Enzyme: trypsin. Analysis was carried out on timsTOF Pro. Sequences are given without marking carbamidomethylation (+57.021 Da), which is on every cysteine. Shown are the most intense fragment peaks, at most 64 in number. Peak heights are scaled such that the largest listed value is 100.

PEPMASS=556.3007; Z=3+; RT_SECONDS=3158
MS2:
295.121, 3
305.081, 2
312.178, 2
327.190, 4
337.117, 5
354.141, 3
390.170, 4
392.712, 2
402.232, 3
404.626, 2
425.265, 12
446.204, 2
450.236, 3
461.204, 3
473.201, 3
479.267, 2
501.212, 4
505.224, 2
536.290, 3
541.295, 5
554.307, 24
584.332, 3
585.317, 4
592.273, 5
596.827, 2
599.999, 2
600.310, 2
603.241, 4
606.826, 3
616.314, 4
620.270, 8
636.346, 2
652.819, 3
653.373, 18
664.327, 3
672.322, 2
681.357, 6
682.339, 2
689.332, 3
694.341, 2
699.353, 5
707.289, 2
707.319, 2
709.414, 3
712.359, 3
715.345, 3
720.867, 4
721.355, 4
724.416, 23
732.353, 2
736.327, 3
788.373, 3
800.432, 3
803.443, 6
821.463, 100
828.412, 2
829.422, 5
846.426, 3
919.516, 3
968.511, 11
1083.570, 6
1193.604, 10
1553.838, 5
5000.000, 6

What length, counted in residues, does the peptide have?
14 residues.

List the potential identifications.
LLTEQNFPAVEIHR (confidence 99%)

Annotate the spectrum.
y7+: 821.46
y4+: 554.31
y6+: 724.42
y5+: 653.37
y3+: 425.27
y10-NH3+: 1193.60
y7-H2O+: 803.44
b6-H2O+: 681.36
y13+: 1553.84
b7-NH3+: 829.42
b6+: 699.35
b5+: 585.32
y5++: 327.19
y12++: 720.87
int(TEQN): 473.20
y4-H2O+: 536.29
b7+: 846.43
y7-H2O++: 402.23
y12-NH3++: 712.36
y5-NH3+: 636.35
y2+: 312.18
b7-H2O+: 828.41
b6-NH3+: 682.34